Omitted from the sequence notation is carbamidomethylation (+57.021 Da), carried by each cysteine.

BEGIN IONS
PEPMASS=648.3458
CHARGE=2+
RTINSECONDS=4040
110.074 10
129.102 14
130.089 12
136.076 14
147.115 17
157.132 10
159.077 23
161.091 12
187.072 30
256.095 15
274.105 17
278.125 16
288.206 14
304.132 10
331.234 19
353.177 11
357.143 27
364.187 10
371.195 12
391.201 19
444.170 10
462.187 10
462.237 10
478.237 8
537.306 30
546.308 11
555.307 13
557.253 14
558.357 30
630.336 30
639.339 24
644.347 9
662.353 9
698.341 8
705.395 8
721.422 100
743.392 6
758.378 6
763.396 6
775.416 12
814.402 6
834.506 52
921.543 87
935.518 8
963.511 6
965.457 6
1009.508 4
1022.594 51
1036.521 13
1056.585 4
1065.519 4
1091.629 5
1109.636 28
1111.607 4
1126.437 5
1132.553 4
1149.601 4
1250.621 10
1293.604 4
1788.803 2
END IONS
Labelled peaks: 147.115 y1 +K, 331.234 y3 +AI, 558.357 y5 +NI, 721.422 y6 +Y, 834.506 y7 +L, 921.543 y8 +S, 1022.594 y9 +T, 1109.636 y10 +S, 555.307 y10 2+, 187.072 b2 +DA, 274.105 b3 +S, 462.187 b5 +TS, 965.457 b9, 1149.601 b11 +AI, 129.102 y1-H2O, 130.089 y1-NH3, 1091.629 y10-H2O, 546.308 y10-H2O 2+, 256.095 b3-H2O, 357.143 b4-H2O, 444.170 b5-H2O, 557.253 b6-H2O, 1132.553 b11-NH3, 159.077 a2, 639.339 prec-H2O 2+, 364.187 SLY internal, 391.201 LYN internal, 462.237 YNIA internal, 136.076 Y immonium
Peptide candidates:
1. DASTSLYNIAIK (prob. 99%)
PTMs: none
Mass error: +0.1 ppm
Explained intensity: 69%
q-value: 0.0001
Order not shown by the fragments: D1-A2, N8-I9, A10-I11

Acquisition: enzyme=trypsin. Analysis was carried out on TripleTOF 5600.